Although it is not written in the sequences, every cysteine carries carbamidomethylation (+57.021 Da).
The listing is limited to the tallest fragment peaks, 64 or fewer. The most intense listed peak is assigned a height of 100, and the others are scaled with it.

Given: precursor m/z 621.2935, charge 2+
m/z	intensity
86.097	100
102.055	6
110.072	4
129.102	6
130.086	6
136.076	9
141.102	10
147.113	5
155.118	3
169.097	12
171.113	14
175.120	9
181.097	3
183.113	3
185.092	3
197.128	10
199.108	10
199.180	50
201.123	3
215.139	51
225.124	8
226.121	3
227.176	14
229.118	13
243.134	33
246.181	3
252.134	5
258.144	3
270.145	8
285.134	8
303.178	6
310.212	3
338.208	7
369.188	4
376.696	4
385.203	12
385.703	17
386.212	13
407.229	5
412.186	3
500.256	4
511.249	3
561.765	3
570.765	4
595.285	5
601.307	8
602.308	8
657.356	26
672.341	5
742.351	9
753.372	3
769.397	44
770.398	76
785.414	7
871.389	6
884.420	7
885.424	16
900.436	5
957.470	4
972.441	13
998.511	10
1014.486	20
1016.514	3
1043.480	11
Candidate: TPATEFYEQR, 0.90
Theoretical neutral mass: 1240.5724 Da
Share of listed intensity explained: 15%
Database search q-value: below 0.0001
Protein: Uncharacterized protein (MXAN_3513, Q1D6L6)
Order taken from the database: Y7-E8
Identified fragments: 102.06 = E immonium; 136.08 = Y immonium; 171.11 = a2; 175.12 = y1; 181.10 = b2-H2O; 199.11 = b2; 252.13 = b3-H2O; 270.15 = b3; 303.18 = y2; 561.77 = y9-H2O^2; 570.77 = y9^2; 595.29 = y4; 742.35 = y5; 871.39 = y6; 972.44 = y7; 1043.48 = y8
Likely also present: ELLDPATNPNR/2 at m/z 620.32, with 243.13 = b2; 500.26 = y4; 601.31 = y5; 672.34 = y6; 769.40 = y7; 884.42 = y8

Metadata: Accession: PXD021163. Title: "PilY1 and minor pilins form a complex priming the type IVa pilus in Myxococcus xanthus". The analysed material came from Myxococcus xanthus DK 1622. Conditions of this sample: strain: DK1622 derivative. Peptides were generated by digestion with trypsin. These spectra were measured on Q Exactive.